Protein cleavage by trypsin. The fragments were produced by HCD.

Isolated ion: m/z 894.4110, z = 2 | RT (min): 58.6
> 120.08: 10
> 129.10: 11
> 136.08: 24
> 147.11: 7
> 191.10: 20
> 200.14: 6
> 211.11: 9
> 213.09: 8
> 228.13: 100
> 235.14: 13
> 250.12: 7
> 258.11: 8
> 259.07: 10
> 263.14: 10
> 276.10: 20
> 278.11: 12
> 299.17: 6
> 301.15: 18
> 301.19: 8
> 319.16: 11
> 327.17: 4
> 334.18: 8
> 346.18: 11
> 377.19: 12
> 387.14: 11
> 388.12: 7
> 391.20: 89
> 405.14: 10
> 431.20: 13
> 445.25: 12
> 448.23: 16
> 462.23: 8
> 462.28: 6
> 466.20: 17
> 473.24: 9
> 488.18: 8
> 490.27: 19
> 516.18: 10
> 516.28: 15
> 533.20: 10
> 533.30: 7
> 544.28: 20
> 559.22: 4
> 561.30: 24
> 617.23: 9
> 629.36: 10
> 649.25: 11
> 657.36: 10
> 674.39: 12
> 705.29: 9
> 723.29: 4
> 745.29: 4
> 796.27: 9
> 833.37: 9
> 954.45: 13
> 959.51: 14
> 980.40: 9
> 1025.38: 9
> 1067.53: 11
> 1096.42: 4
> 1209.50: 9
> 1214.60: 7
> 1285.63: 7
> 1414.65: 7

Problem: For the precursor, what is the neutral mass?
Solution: A neutral mass of 1786.807 Da follows from (m/z − 1.00728) × 2.

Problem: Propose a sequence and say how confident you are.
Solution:
1. LNYVALDFEQEM[+15.9949]QTA, 0.98

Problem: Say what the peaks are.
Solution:
ion	m/z
y2	191.10
y3	319.16
y4	466.20
y6	723.29
b2	228.13
b3	391.20
b4	490.27
b5	561.30
b6	674.39
y3-H2O	301.15
y6-H2O	705.29
y9-H2O	1096.42
y10-H2O	1209.50
b2-NH3	211.11
b4-NH3	473.24
b5-NH3	544.28
b6-NH3	657.36
a2	200.14
a5	533.30
int YV-CO	235.14
int NY-CO	250.12
int EQ	258.11
int YV	263.14
int M[+15.9949]Q	276.10
int NY	278.11
int YVA	334.18
int QEM[+15.9949]-H2O	387.14
int QEM[+15.9949]	405.14
int QEM[+15.9949]Q	533.20
immonium F	120.08
immonium Y	136.08

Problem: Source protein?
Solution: Actin (ACT, Q6UUX0), residues 217 to 231; number of other genes with the same peptide: 1.